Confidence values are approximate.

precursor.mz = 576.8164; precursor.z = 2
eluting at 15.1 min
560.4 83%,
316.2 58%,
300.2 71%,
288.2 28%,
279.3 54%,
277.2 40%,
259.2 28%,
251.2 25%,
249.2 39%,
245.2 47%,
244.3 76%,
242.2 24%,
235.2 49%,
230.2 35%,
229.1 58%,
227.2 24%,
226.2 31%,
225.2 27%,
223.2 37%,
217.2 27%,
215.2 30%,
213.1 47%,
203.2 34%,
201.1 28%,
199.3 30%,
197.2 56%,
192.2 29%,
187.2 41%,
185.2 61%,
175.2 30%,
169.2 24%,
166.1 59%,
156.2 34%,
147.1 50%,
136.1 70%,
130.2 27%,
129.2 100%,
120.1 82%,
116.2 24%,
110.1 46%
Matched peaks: 147.1 y1+ | 244.3 y2+ | 225.2 b2+ | 197.2 a2+
Assignment: [Gln->pyro-Glu]-QLEEQGLKPK [0.90]
Mods: cyclisation to pyroglutamate on the N-terminus | Molecular formula: C51H85N13O17 | Explained intensity: 12% | Source protein: carbonyl reductase (NADPH) (LOC551072, A0A7M7GWA9) | Position in protein: 46-55 | Measured neutral mass: 1151.618 Da

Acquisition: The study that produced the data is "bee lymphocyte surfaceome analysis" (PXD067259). Sample: Apis mellifera. Experimental condition: material: hemocytes; extract: cell-surface tryptic shaving peptides. Enzyme used for proteolysis: trypsin. Spectra were acquired by HCD fragmentation; the instrument was Orbitrap Exploris 240. Fragment masses are of low resolution, good to about 0.5 m/z.